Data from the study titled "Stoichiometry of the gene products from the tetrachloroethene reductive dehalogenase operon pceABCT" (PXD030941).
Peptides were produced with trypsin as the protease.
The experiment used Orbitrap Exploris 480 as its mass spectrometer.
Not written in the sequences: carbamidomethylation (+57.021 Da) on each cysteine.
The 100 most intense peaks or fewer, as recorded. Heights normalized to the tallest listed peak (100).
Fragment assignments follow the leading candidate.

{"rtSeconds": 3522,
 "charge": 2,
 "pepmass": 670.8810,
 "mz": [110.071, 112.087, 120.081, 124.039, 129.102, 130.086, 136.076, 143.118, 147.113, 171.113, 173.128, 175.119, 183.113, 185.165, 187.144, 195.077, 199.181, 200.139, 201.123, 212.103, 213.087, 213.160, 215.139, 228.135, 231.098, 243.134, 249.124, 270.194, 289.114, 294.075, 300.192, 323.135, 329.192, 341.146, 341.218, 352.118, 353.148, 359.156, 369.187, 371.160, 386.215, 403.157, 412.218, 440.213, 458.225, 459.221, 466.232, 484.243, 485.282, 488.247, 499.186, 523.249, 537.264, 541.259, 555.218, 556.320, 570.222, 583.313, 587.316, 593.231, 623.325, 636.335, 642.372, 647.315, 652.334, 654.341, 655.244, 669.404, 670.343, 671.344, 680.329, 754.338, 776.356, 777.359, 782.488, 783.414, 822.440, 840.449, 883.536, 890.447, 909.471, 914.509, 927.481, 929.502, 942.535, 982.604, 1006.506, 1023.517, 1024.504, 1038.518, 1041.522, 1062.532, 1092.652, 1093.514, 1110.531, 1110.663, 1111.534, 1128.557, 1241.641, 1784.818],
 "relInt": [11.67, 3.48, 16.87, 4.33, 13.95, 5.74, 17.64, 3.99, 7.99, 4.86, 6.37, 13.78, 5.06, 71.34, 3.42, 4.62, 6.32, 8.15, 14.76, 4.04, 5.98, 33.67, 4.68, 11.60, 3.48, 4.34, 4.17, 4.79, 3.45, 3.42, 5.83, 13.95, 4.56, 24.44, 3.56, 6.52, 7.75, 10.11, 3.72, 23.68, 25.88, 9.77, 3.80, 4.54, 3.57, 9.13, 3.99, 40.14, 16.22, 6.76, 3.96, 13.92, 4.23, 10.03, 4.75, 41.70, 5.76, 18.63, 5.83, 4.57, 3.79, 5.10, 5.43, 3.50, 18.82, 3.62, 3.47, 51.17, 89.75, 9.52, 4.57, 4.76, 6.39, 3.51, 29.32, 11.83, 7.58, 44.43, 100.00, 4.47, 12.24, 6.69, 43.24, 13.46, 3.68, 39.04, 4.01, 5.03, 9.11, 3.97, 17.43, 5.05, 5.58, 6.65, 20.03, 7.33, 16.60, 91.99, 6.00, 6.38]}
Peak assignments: y1 at 175.119, y3 at 329.192, y4 at 386.215, y5 at 485.282, y6 at 556.320, y8 at 782.488, y9 at 883.536, y10 at 982.604, y11 at 1110.663, b2 at 231.098, b3 at 359.156, b4 at 458.225, y4-17 at 369.187, y11-18 at 1092.652, b2-18 at 213.087, b3-18 at 341.146, b4-18 at 440.213, b5-18 at 541.259, b6-18 at 654.341, GPG internal at 212.103, AVG internal at 228.135, IAVG internal at 341.218, imm. R-17 at 112.087
Peptide: ETQVTLIAVGPGR (99%)
Mods: none
Molecular formula: C58H101N17O19
Calculated monoisotopic mass: 1339.7460 Da
Mass error: +1.1 ppm
Bonds covered: 9 of 12
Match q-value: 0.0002
Termini: one end was not made by the enzyme